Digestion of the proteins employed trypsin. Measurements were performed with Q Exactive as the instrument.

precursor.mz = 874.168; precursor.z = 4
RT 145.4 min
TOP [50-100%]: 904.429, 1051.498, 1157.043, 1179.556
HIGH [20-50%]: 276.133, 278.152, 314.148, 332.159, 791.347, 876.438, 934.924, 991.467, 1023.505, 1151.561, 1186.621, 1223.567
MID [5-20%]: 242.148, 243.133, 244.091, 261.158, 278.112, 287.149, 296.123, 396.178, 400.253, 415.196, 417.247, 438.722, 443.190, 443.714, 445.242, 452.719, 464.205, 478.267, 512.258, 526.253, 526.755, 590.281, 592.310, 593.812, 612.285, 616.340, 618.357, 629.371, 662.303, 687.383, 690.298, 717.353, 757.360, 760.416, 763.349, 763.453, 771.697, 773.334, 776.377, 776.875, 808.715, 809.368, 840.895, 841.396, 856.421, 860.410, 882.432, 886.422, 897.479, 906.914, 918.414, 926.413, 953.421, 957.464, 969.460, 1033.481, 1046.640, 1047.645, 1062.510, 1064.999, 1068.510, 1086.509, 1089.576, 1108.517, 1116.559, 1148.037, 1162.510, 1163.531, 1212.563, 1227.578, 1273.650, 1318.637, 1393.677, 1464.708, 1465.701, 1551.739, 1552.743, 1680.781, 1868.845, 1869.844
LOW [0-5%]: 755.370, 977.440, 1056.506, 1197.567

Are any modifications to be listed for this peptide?
Reportable modification: yes; carbamidomethylation on C3 and oxidation on P10.

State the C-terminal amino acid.
Lysine (K)

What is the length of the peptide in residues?
Its length is 30 residues.

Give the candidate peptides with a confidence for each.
{"FRC(+57.02)PETVFQP(+15.99)SFIGMESAGIHETTYNSIMK": 0.90}

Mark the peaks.
- y2, 278.152
- y4, 478.267
- y5, 592.310
- y6, 755.370
- y7, 856.421
- y8, 957.464
- y9, 1086.509
- y10, 1223.567
- y10^2+, 612.285
- y12, 1393.677
- y13, 1464.708
- y14, 1551.739
- y14^2+, 776.377
- y15, 1680.781
- y15^2+, 840.895
- y17, 1868.845
- y17^2+, 934.924
- y18^2+, 991.467
- y19^2+, 1064.999
- y20^2+, 1108.517
- b3, 464.205
- b5, 690.298
- b6, 791.347
- b6^2+, 396.178
- y11-18, 1318.637
- y17-17^2+, 926.413
- b2-17, 287.149
- b6-18, 773.334
- a5, 662.303
- a6, 763.349
- internal-AGI, 242.148
- y14^2+ 13C, 776.875
- y15^2+ 13C, 841.396
- y13 13C, 1465.701
- y14 13C, 1552.743
- y17 13C, 1869.844